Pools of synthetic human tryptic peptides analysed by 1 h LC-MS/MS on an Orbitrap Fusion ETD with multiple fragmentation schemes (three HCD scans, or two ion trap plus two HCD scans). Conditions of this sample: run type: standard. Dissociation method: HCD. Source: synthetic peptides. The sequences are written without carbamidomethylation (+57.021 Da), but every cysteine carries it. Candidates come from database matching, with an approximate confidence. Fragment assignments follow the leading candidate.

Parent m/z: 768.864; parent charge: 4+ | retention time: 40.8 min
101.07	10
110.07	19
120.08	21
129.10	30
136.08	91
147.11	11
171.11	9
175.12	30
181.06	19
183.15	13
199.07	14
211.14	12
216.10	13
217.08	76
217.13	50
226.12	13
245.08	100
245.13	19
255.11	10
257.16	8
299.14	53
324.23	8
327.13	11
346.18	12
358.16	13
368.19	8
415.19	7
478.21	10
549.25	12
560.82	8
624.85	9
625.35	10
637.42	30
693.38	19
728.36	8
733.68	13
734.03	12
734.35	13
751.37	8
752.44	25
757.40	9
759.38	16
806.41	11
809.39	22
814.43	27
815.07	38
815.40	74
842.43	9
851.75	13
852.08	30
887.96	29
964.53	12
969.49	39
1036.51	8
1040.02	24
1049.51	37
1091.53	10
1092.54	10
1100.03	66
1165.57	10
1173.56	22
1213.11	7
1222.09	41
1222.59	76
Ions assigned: y1 = 175.12, y5 = 637.42, y6 = 752.44, y8 = 964.53, y9^2 = 560.82, y10^2 = 624.85, y11^2 = 693.38, y12^2 = 757.40, y13^2 = 814.43, y14^2 = 887.96, y15^2 = 969.49, y16^2 = 1049.51, y17^2 = 1100.03, y17^3 = 733.68, y18^2 = 1173.56, y19^2 = 1222.09, y19^3 = 815.07, b2 = 245.08, b3 = 358.16, b4 = 415.19, y17-NH3^2 = 1091.53, y19-H2O^2 = 1213.11, a2 = 217.08, internal IG = 171.11, internal SQ = 216.10, internal QP = 226.12, internal PFT = 346.18, imm(Q) = 101.07, imm(H) = 110.07, imm(F) = 120.08, imm(Y) = 136.08, y10^2 M+1 = 625.35, y19^3 M+1 = 815.40, y19^2 M+1 = 1222.59
Likeliest peptide: DEIGSQPFTCYFNQHQRPDDVLLHR
How sure: 99%
Next best: none
Formula: C134H198N40O42S
Monoisotopic mass: 3071.4308 Da
Matched intensity: 68%
Bonds covered: 18 of 24
Order not shown by the fragments: D1-E2, S5-Q6, P18-D19, V21-H24